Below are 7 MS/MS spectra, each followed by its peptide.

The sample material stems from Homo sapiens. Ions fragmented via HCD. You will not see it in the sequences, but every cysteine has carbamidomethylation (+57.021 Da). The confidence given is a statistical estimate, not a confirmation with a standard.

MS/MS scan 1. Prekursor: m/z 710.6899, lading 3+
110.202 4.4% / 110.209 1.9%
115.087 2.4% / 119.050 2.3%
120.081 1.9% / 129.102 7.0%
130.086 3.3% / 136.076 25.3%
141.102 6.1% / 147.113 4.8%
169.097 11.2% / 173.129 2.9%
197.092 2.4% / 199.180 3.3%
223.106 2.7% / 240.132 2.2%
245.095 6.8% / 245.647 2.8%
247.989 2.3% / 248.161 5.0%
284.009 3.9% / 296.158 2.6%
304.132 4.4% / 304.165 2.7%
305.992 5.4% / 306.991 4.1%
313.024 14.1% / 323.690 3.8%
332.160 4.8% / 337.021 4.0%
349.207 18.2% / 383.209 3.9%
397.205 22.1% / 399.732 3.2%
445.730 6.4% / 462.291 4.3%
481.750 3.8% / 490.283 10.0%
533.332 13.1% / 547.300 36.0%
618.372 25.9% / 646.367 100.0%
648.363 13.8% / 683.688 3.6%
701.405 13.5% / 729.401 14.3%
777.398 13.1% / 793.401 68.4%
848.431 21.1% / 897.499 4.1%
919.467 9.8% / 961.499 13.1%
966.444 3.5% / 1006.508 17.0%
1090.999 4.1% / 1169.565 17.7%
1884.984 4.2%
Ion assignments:
| m/z | ion |
|---|---|
| 147.113 | y1+ +K |
| 248.161 | y2+ +T |
| 349.207 | y3+ +T |
| 462.291 | y4+ +L |
| 533.332 | y5+ +A |
| 648.363 | y6+ +D |
| 777.398 | y7+ +E |
| 848.431 | y8+ +A |
| 919.467 | y9+ +A |
| 1006.508 | y10+ +S |
| 1169.565 | y11+ +Y |
| 490.283 | b4+ |
| 245.647 | b4++ |
| 547.300 | b5+ +G |
| 646.367 | b6+ +V |
| 323.690 | b6++ |
| 793.401 | b7+ +M[Oxidation] |
| 397.205 | b7++ |
| 445.730 | b8++ +P |
| 961.499 | b9+ +A |
| 129.102 | y1-H2O+ |
| 130.086 | y1-NH3+ |
| 729.401 | b7-CH4SO+ |
| 897.499 | b9-CH4SO+ |
| 618.372 | a6+ |
| 141.102 | internal PA-CO |
| 169.097 | internal PA |
| 245.095 | internal M[Oxidation]P |
| 304.132 | internal GVM[Oxidation] |
| 332.160 | internal PAY |
| 136.076 | imm. Y |
First choice: RGYLGVM[Oxidation]PAYSAAEDALTTK
Reliability: 0.99
Mass error: +0.7 ppm
Backbone bonds with an ion: 16 of 19
Order taken from the database: R1-L4

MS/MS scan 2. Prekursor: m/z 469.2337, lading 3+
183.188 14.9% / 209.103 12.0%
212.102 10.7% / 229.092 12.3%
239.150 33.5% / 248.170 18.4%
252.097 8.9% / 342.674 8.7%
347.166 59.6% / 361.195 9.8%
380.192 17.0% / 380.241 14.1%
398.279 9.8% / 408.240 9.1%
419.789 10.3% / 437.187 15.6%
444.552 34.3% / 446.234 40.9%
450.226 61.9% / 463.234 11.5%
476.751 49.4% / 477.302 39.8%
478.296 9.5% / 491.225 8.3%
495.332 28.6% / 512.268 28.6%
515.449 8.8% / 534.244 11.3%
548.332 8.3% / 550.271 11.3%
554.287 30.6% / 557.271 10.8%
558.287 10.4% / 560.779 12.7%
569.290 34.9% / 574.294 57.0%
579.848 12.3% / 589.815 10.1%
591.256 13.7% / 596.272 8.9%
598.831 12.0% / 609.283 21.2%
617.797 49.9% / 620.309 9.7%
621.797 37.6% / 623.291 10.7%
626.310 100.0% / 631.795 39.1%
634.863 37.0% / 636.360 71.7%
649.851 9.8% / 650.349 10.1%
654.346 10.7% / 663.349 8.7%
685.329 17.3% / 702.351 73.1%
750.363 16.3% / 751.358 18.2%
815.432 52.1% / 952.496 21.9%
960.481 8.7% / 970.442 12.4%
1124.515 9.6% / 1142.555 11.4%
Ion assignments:
| m/z | ion |
|---|---|
| 347.166 | y3+ +GDR |
| 446.234 | y4+ +V |
| 574.294 | y5+ +Q |
| 702.351 | y6+ +Q |
| 815.432 | y7+ +I |
| 952.496 | y8+ +H |
| 476.751 | y8++ |
| 512.268 | y9++ +A |
| 569.290 | y10++ +N |
| 626.310 | y11++ +N |
| 450.226 | y12+++ +P |
| 591.256 | b6+ |
| 557.271 | y5-NH3+ |
| 685.329 | y6-NH3+ |
| 342.674 | y6-H2O++ |
| 560.779 | y10-NH3++ |
| 617.797 | y11-NH3++ |
| 252.097 | b3-NH3+ |
| 550.271 | b11-NH3++ |
| 463.234 | prec-H2O+++ |
| 209.103 | internal AH |
| 212.102 | internal PN |
| 229.092 | internal NN |
| 437.187 | internal NNAH |
First choice: GPNNAHIQQVGDR
Reliability: 0.99
Mass error: -4.7 ppm
Backbone bonds with an ion: 10 of 12
Order taken from the database: G11-R13

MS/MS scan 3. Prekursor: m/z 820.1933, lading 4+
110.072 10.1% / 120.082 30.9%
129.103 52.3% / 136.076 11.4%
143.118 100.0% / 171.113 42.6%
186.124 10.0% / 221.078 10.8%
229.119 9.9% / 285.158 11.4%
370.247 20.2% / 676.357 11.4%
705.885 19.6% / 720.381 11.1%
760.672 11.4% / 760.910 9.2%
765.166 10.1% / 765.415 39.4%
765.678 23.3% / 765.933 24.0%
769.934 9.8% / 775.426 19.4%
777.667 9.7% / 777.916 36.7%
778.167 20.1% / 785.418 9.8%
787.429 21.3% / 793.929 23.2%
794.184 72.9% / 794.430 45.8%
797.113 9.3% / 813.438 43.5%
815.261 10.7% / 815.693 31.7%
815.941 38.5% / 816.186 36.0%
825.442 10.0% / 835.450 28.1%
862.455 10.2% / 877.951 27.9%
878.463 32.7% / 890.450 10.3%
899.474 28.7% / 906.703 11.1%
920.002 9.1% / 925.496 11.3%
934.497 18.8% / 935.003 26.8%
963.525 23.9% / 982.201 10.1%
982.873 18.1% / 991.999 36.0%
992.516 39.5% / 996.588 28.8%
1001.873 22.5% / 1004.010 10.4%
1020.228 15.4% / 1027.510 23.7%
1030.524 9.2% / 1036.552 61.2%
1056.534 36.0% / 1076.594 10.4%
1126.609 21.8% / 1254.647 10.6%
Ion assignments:
| m/z | ion |
|---|---|
| 221.078 | y2+ +DS |
| 676.357 | y6+ |
| 775.426 | y7+ +V |
| 890.450 | y8+ +D |
| 1027.510 | y9+ +H |
| 1254.647 | y12+ +GAV |
| 720.381 | y14++ +GK |
| 813.438 | y16++ +SV |
| 877.951 | y17++ +E |
| 934.497 | y18++ +L |
| 991.999 | y19++ +D |
| 1056.534 | y20++ +E |
| 1036.552 | y31+++ |
| 777.667 | y31++++ |
| 171.113 | b2+ +AV |
| 285.158 | b4+ +GG |
| 996.588 | b11+ |
| 705.885 | b15++ |
| 920.002 | b19++ |
| 1076.594 | b23++ |
| 982.201 | b30+++ |
| 760.910 | y15-H2O++ |
| 925.496 | y18-H2O++ |
| 143.118 | a2+ |
| 815.693 | prec-H2O++++ |
| 815.941 | prec-NH3++++ |
| 186.124 | internal GK |
| 229.119 | internal VE |
| 110.072 | imm. H |
| 816.186 | prec-NH3++++ isotope |
| 935.003 | y18++ isotope |
First choice: AVGGLGKLGKDAVEDLESVGKGAVHDVKDVLDS
Reliability: 0.99
Mass error: +7.3 ppm
Backbone bonds with an ion: 17 of 32
Order taken from the database: A1-V2, L5-D11, A12-V13, S18-V19, G20-K21, G22-A23, K28-V30, D32-S33

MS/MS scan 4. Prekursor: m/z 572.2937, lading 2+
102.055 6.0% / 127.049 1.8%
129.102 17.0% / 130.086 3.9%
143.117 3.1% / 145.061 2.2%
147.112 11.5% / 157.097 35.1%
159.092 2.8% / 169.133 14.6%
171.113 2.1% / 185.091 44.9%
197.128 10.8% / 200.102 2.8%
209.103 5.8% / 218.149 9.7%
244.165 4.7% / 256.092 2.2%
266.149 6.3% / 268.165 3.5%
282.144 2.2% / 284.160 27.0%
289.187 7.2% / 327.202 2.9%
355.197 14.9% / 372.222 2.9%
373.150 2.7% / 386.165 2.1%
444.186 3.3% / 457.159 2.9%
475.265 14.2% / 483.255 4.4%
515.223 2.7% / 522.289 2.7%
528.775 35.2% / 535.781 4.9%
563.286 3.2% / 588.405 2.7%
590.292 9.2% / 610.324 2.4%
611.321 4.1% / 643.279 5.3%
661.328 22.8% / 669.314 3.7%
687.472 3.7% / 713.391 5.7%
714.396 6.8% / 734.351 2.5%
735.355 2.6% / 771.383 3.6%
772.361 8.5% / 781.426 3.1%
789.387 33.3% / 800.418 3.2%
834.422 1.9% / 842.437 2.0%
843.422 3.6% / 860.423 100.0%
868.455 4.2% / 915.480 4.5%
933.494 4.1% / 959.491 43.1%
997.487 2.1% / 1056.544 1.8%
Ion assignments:
| m/z | ion |
|---|---|
| 147.112 | y1+ +K |
| 218.149 | y2+ +A |
| 289.187 | y3+ +A |
| 475.265 | y4+ +W |
| 590.292 | y5+ +D |
| 661.328 | y6+ +A |
| 789.387 | y7+ +Q |
| 860.423 | y8+ +A |
| 959.491 | y9+ +V |
| 1056.544 | y10+ +P |
| 528.775 | y10++ |
| 185.091 | b2+ +SP |
| 284.160 | b3+ +V |
| 355.197 | b4+ +A |
| 483.255 | b5+ +Q |
| 669.314 | b7+ +AD |
| 129.102 | y1-H2O+ |
| 130.086 | y1-NH3+ |
| 771.383 | y7-H2O+ |
| 772.361 | y7-NH3+ |
| 266.149 | b3-H2O+ |
| 157.097 | a2+ |
| 327.202 | a4+ |
| 563.286 | prec-H2O++ |
| 143.117 | internal VA-CO |
| 169.133 | internal PV-CO |
| 171.113 | internal VA |
| 197.128 | internal PV |
| 200.102 | internal AQ |
| 268.165 | internal PVA |
| 373.150 | internal ADW |
| 386.165 | internal AQAD |
| 444.186 | internal ADWA |
| 159.092 | imm. W |
First choice: SPVAQADWAAK
Reliability: 0.99
Mass error: +0.7 ppm
Backbone bonds with an ion: 10 of 10
Order taken from the database: none

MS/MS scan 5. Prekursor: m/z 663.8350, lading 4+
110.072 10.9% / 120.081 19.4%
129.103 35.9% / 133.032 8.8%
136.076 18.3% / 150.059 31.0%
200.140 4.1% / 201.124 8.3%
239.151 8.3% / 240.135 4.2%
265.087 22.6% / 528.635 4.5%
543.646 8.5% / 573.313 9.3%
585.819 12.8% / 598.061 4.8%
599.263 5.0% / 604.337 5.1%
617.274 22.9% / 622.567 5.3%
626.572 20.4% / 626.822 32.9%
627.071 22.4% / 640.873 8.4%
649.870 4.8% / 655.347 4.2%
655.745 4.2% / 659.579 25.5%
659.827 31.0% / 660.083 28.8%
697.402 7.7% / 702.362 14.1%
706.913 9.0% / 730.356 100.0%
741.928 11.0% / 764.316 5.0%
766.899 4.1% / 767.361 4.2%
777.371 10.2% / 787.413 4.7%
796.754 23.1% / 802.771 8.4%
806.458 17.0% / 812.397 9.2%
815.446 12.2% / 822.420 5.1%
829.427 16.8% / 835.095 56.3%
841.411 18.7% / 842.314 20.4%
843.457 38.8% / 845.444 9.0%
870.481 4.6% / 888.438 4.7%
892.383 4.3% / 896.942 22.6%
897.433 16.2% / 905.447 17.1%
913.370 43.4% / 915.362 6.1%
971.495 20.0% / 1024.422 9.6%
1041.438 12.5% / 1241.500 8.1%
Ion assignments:
| m/z | ion |
|---|---|
| 150.059 | y1+ +M |
| 265.087 | y2+ +D |
| 913.370 | y7+ |
| 1041.438 | y8+ +Q |
| 1241.500 | y10+ +AE |
| 777.371 | y13++ +AKL |
| 841.411 | y14++ +K |
| 905.447 | y15++ +Q |
| 617.274 | b5+ |
| 730.356 | b6+ +L |
| 971.495 | b8+ +IQ |
| 585.819 | b10++ +KA |
| 649.870 | b11++ +K |
| 741.928 | b13++ +LA |
| 806.458 | b14++ +E |
| 870.481 | b15++ +Q |
| 604.337 | b16+++ +A |
| 796.754 | b20+++ |
| 835.095 | b21+++ +D |
| 896.942 | y15-NH3++ |
| 599.263 | b5-H2O+ |
| 697.402 | b12-H2O++ |
| 702.362 | a6+ |
| 659.579 | prec-NH3++++ |
| 200.140 | internal KA |
| 201.124 | internal SL |
| 136.076 | imm. Y |
| 659.827 | prec-NH3++++ isotope |
| 660.083 | prec-NH3++++ 2nd isotope |
First choice: [Acetyl]-MERASLIQKAKLAEQAERYEDM
Reliability: 0.99
Mass error: +2.3 ppm
Backbone bonds with an ion: 14 of 21
Order taken from the database: M1-S5, E17-E20

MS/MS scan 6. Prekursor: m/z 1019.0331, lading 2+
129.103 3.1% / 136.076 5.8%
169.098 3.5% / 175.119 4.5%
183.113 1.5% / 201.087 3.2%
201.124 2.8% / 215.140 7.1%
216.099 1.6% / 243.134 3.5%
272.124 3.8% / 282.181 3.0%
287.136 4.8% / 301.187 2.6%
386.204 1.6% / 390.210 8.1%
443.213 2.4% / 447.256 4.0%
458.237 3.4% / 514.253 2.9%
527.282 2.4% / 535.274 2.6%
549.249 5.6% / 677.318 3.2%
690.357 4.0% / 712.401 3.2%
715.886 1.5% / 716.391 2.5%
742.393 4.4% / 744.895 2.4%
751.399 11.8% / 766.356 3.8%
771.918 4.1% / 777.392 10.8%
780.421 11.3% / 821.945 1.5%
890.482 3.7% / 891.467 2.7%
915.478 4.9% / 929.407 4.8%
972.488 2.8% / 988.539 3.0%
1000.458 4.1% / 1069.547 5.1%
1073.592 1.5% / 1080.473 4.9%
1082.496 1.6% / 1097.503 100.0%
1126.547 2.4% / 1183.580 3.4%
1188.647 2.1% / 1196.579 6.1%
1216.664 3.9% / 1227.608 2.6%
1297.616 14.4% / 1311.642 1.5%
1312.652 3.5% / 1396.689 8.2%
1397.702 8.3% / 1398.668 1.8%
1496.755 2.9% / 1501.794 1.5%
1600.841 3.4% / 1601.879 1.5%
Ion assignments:
| m/z | ion |
|---|---|
| 175.119 | y1+ +R |
| 390.210 | y3+ +SQ |
| 766.356 | y6+ +FND |
| 929.407 | y7+ +Y |
| 1000.458 | y8+ +A |
| 1097.503 | y9+ +P |
| 549.249 | y9++ |
| 1196.579 | y10+ +V |
| 1297.616 | y11+ +T |
| 1080.473 | y9-NH3+ |
| 169.098 | internal PA |
| 183.113 | internal TV-H2O |
| 201.124 | internal TV |
| 215.140 | internal IT |
| 216.099 | internal SQ |
| 136.076 | imm. Y |
First choice: [Acetyl]-TAKNAVITVPAYFNDSQR
Reliability: 0.90
Mass error: +9.3 ppm
Backbone bonds with an ion: 8 of 17
Order taken from the database: T1-I7, F13-D15, S16-Q17

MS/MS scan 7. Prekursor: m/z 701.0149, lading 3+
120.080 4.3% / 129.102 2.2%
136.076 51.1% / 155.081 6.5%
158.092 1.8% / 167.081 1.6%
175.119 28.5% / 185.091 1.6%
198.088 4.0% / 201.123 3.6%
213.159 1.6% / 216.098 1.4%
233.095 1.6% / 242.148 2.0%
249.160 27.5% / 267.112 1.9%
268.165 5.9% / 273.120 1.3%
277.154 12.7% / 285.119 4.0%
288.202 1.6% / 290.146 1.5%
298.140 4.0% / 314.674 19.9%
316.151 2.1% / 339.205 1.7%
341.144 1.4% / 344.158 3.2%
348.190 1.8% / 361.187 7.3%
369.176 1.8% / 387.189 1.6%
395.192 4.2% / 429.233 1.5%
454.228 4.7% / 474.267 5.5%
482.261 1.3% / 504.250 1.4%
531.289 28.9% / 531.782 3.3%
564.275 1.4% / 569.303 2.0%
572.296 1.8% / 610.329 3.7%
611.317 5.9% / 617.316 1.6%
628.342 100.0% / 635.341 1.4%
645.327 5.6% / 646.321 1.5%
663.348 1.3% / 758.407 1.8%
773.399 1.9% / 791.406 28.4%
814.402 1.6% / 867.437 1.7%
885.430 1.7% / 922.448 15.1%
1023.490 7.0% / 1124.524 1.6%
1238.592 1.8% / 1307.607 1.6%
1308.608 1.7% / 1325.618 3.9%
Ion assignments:
| m/z | ion |
|---|---|
| 175.119 | y1+ +R |
| 290.146 | y2+ +D |
| 361.187 | y3+ +A |
| 474.267 | y4+ +I |
| 531.289 | y5+ +G |
| 628.342 | y6+ +P |
| 314.674 | y6++ |
| 791.406 | y7+ +Y |
| 922.448 | y8+ +M |
| 1023.490 | y9+ +T |
| 1238.592 | y12+ +GGT |
| 1325.618 | y13+ +S |
| 277.154 | b2+ +LY |
| 348.190 | b3+ +A |
| 158.092 | y1-NH3+ |
| 273.120 | y2-NH3+ |
| 344.158 | y3-NH3+ |
| 610.329 | y6-H2O+ |
| 611.317 | y6-NH3+ |
| 773.399 | y7-H2O+ |
| 1307.607 | y13-H2O+ |
| 645.327 | b6-H2O+ |
| 758.407 | b7-H2O+ |
| 249.160 | a2+ |
| 155.081 | internal PG |
| 198.088 | internal GGT-H2O |
| 201.123 | internal TV |
| 213.159 | internal VL |
| 216.098 | internal GGT |
| 233.095 | internal TM |
| 242.148 | internal GIA |
| 268.165 | internal PGI |
| 298.140 | internal N[Deamidated]TV-H2O |
| 316.151 | internal N[Deamidated]TV |
| 339.205 | internal PGIA |
| 387.189 | internal AN[Deamidated]TV |
| 429.233 | internal N[Deamidated]TVL |
| 454.228 | internal PGIAD |
| 136.076 | imm. Y |
| 1308.608 | y13-H2O+ isotope |
First choice: LYAN[Deamidated]TVLSGGTTMYPGIADR
Reliability: 0.99
Mass error: +1.5 ppm
Backbone bonds with an ion: 13 of 19
Order taken from the database: L1-Y2, N4-L7, G9-T11